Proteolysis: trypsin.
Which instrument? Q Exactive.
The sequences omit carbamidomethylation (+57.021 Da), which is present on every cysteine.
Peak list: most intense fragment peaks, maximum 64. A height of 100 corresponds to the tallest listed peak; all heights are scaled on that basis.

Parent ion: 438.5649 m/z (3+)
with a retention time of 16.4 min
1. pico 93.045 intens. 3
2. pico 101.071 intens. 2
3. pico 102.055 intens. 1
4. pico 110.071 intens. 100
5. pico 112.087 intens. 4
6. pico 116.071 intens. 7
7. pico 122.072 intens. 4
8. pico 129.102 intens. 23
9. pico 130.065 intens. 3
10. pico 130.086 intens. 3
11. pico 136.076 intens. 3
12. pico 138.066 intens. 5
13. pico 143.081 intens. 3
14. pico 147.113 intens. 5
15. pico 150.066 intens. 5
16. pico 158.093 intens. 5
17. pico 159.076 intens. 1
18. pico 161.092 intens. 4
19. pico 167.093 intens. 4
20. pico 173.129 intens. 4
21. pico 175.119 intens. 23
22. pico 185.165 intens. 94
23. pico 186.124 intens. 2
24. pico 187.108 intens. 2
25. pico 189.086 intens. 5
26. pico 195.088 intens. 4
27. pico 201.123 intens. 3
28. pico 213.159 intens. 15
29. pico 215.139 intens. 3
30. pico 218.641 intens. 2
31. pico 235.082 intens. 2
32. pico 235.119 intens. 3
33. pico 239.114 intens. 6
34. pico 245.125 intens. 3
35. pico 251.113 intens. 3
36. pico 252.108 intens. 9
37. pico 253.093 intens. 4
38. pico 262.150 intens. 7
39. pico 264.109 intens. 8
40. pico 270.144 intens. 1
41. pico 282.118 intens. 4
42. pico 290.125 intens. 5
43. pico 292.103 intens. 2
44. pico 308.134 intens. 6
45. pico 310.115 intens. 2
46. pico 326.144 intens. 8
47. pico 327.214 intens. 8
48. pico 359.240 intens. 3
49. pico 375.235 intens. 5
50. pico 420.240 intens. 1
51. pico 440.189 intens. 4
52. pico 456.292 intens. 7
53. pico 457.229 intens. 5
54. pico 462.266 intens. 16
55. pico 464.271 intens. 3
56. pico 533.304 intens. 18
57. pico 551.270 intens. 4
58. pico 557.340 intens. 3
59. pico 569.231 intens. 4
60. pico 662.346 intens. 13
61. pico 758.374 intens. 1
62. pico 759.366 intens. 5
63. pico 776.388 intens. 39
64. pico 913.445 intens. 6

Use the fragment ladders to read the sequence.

Since the precursor at m/z 438.5649 has charge 3+, its neutral mass is 1312.673 Da.

y series (read from the C-terminus; start 19.018, water plus a proton):
y1 175.119: +156.101 = R
y2 262.150: +87.031 = S
y3 375.235: +113.085 = L/I
y4 462.266: +87.031 = S
y5 533.304: +71.038 = A
y6 662.346: +129.042 = E
y7 776.388: +114.042 = N
y8 913.445: +137.057 = H
Intact peptide (MH+) less the final y ion: 400.24 = a gap of unknown composition

What the steps support is <400.24>HNEASLSR; they leave the rest open. L stands for leucine or isoleucine, which have the same mass.

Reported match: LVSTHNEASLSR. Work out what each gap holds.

LVST accounts for the 400.24 gap (calc. 400.232).
Whole peptide: calculated 1312.674 Da, measured 1312.673.

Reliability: 99%
Peaks accounted for: 102.055 = E immonium, 110.071 = H immonium, 112.087 = R-NH3 immonium, 158.093 = y1-NH3, 159.076 = int. AS, 161.092 = int. ST-CO, 173.129 = int. SL-CO, 175.119 = y1, 185.165 = a2, 187.108 = int. VS, 189.086 = int. ST, 201.123 = int. SL, 213.159 = b2, 239.114 = int. TH, 245.125 = y2-NH3, 252.108 = int. HN, 262.150 = y2, 308.134 = int. STH-H2O, 326.144 = int. STH, 375.235 = y3, 440.189 = int. STHN, 457.229 = y8^2, 462.266 = y4, 533.304 = y5, 551.270 = y10^2, 662.346 = y6, 758.374 = y7-H2O, 759.366 = y7-NH3, 776.388 = y7, 913.445 = y8